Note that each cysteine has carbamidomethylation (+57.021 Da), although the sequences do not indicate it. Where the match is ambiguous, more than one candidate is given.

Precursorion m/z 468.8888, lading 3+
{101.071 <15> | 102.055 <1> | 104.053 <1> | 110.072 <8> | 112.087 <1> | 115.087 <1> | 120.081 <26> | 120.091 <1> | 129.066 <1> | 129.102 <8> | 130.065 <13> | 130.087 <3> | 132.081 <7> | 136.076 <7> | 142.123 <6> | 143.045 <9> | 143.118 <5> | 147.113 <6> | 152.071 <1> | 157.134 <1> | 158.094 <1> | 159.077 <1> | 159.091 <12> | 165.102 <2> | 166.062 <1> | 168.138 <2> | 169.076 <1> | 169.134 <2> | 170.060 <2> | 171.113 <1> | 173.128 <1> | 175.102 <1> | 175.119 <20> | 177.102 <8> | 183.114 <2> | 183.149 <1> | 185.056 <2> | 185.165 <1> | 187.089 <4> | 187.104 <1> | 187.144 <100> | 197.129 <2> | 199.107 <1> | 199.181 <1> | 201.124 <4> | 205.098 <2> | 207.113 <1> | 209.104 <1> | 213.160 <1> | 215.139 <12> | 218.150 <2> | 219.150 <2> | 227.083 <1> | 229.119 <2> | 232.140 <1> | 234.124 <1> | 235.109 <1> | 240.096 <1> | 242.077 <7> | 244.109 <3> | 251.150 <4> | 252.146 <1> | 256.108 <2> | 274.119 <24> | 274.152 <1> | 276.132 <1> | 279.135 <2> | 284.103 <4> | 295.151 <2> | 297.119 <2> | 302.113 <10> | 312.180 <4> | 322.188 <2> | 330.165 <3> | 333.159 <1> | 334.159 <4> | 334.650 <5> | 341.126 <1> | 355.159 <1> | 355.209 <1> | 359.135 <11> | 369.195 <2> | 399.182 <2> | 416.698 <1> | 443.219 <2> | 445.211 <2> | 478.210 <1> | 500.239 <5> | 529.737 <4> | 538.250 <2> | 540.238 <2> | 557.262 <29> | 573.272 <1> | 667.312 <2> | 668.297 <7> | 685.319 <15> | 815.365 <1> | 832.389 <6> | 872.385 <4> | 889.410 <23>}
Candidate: TIDWGFQGGMHR (99%)
Mods: none | Monoisotopic mass: 1403.6405 Da | Mass error: +2.9 ppm | Bonds covered: 10 of 11 | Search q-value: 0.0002 | Organism: Caenorhabditis elegans | Measured neutral mass: 1403.645 Da | Stretches of unproven order: T1-I2
Explained peaks: Imm-Q = 101.071, Imm-M = 104.053, Imm-H = 110.072, Imm-R-NH3 = 112.087, Imm-F = 120.081, y1-NH3 = 158.094, Imm-W = 159.091, y1 = 175.119, GF-CO internal = 177.102, a2 = 187.144, b2-H2O = 197.129, ID-CO internal = 201.124, GF internal = 205.098, b2 = 215.139, ID internal = 229.119, WG internal = 244.109, DW-CO internal = 274.119, FQ internal = 276.132, y5^2 = 279.135, y2-NH3 = 295.151, DW internal = 302.113, y2 = 312.180, b3 = 330.165, GFQ internal = 333.159, y6-NH3^2 = 334.650, DWG internal = 359.135, y7^2 = 416.698, y3 = 443.219, y8^2 = 445.211, y4 = 500.239, y9-NH3^2 = 529.737, y9^2 = 538.250, y5-NH3 = 540.238, y5 = 557.262, b5 = 573.272, y6-NH3 = 668.297, y6 = 685.319, y7-NH3 = 815.365, y7 = 832.389, y8-NH3 = 872.385, y8 = 889.410

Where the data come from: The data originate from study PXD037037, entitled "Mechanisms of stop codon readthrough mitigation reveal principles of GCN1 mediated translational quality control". Species listed for the study: Caenorhabditis elegans and Homo sapiens. Digested with trypsin. Spectra were recorded on Q Exactive HF using HCD fragmentation.